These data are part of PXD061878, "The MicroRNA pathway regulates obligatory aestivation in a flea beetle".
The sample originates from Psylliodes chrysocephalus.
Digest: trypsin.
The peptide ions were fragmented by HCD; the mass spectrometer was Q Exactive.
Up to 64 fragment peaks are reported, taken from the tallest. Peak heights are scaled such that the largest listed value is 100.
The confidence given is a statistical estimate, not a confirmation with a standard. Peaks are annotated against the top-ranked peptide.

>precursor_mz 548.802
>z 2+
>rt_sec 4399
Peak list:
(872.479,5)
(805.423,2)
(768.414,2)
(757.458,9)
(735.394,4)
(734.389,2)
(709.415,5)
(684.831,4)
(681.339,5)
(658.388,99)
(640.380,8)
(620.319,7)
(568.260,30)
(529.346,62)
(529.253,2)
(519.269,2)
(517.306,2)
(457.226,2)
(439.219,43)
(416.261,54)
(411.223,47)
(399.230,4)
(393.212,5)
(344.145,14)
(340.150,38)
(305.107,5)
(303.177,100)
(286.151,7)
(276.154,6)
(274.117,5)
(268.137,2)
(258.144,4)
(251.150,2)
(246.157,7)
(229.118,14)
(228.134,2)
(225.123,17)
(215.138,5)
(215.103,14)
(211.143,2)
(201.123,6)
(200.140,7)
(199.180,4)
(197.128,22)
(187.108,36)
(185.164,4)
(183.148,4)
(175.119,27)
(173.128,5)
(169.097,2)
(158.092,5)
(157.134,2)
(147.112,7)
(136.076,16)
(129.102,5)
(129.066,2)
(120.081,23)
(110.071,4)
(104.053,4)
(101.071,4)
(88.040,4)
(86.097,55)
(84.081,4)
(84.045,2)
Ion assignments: 175.12 y1 +R, 246.16 y2 +A, 303.18 y3 +G, 416.26 y4 +I, 529.35 y5 +L, 658.39 y6 +E, 757.46 y7 +V, 872.48 y8 +D, 225.12 b2 +(pyro)-QI, 340.15 b3 +D, 439.22 b4 +V, 568.26 b5 +E, 681.34 b6 +L, 158.09 y1-17, 286.15 y3-17, 399.23 y4-17, 640.38 y6-18, 84.05 a1, 197.13 a2, 411.22 a4, 129.07 int(GA), 187.11 int(DV-28), 201.12 int(ID-28), 215.10 int(DV), 229.12 int(ID), 344.15 int(DVE), 457.23 int(IDVE), 86.10 imm L/I, 88.04 imm D, 101.07 imm Q
Peptide call: (pyro)-QIDVELIGAR (almost certain, 99%)
PTMs: cyclisation to pyroglutamate on the N-terminus
Calculated monoisotopic mass: 1095.5924 Da
Share of listed intensity explained: 82%
Backbone bonds with an ion: 8 of 9
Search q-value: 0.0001
Observed mass: 1095.589 Da